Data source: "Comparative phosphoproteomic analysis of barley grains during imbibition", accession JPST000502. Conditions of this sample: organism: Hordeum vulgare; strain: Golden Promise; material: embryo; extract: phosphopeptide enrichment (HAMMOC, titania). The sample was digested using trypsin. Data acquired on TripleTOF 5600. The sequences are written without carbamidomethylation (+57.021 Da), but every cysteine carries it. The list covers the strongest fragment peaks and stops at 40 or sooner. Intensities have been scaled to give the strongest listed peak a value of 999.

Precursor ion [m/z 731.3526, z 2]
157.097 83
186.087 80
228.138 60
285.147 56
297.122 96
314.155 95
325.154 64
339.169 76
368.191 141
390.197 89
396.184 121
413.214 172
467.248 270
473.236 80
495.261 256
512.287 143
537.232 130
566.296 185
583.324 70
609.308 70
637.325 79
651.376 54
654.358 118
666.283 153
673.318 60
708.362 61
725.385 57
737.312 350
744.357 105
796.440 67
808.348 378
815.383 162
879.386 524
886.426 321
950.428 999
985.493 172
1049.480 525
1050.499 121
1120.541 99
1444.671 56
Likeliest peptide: GVANAVAAAAEM[Oxidation]NEK (near certain, 99%)
Theoretical neutral mass: 1460.6929 Da; Explained intensity: 85%; Bond coverage: 11 of 14; Neutral mass: 1460.691 Da; Residues the ladder does not order: G1-V2, N13-K15
Ion assignments:
157.10 b(2)
186.09 internal AN
228.14 b(3)
325.15 b(4)-17
390.20 y(3)
396.18 b(5)-17
413.21 b(5)
473.24 y(4)-64
495.26 b(6)-17
512.29 b(6)
537.23 y(4)
566.30 b(7)-17
583.32 b(7)
637.33 b(8)-17
654.36 b(8)
666.28 y(5)
673.32 y(6)-64
708.36 b(9)-17
725.39 b(9)
737.31 y(6)
744.36 y(7)-64
796.44 b(10)
808.35 y(7)
815.38 y(8)-64
879.39 y(8)
886.43 y(9)-64
950.43 y(9)
985.49 y(10)-64
1049.48 y(10)
1120.54 y(11)